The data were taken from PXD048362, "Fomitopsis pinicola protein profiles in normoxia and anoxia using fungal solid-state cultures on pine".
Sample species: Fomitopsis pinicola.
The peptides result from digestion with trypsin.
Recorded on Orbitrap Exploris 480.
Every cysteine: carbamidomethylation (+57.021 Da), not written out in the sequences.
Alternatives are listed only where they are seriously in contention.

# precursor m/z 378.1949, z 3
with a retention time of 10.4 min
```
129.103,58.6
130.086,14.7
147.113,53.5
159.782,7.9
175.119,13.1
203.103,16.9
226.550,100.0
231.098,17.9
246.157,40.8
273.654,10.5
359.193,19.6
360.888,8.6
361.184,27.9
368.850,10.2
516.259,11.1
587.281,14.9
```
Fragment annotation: {"175.12": "y1 +R", "246.16": "y2 +A", "361.18": "y3 +D", "273.65": "y5++ +GK", "587.28": "b5"}
Assignment: TAREEGKDAR [very strong]
PTMs: none
Molecular formula: C44H77N17O18
Monoisotopic mass: 1131.5632 Da
Mass error: -0.3 ppm
Share of listed intensity explained: 25%
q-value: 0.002